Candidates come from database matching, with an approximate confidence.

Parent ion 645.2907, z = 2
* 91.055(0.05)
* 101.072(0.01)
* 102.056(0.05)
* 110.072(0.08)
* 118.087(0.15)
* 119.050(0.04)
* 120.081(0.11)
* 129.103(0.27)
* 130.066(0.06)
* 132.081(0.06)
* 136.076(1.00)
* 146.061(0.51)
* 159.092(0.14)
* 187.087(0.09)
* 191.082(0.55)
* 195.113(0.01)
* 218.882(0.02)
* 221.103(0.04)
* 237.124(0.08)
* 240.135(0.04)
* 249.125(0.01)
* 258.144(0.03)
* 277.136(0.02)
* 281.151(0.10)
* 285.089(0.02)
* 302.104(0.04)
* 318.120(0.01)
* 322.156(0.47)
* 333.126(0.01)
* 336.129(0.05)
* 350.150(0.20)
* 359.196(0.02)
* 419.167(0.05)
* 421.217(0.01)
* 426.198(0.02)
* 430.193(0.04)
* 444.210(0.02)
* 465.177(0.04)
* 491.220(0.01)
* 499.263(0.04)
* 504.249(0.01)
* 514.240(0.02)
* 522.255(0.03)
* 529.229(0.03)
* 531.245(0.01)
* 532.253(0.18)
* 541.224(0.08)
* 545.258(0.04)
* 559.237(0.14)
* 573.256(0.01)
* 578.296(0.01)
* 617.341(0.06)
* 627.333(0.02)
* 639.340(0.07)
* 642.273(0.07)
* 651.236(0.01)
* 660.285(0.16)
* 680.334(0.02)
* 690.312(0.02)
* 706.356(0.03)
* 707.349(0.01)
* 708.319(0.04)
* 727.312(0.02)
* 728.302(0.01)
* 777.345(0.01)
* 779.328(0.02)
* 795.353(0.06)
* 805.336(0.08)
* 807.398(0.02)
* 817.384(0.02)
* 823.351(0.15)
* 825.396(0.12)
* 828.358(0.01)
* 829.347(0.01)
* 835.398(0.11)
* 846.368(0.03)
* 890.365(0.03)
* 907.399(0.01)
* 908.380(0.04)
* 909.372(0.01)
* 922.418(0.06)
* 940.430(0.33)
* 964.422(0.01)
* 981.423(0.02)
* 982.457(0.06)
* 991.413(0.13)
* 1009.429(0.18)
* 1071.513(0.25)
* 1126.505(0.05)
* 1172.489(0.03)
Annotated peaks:
118.087 → y1
281.151 → y2
639.340 → y5
825.396 → y7
940.430 → y8
1126.505 → y9
350.150 → b2
465.177 → b3
651.236 → b5
779.328 → b6
908.380 → b7
1009.429 → b8
1172.489 → b9
807.398 → y7-H2O
922.418 → y8-H2O
890.365 → b7-H2O
991.413 → b8-H2O
322.156 → a2
240.135 → internal EK-H2O
258.144 → internal EK
430.193 → internal DGEK
444.210 → internal GEKE
522.255 → internal KETY
102.056 → immonium E
136.076 → immonium Y
159.092 → immonium W
Ranking:
- YWDGEKETYV - very high
Modifications: none
Mass error: +4.4 ppm
Intensity explained: 45%
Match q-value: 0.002
From protein: RNA-binding protein 5 (RBM5, P52756)
Protein positions: 497-506
Order not fixed by the main ion series: G4-E5

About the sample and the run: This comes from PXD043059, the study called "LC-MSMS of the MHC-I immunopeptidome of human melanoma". The material is from Homo sapiens. Experimental condition: extract: MHC class I immunoprecipitated peptides. Digestion: none; peptides measured without protease treatment. The measurements were made on orbitrap.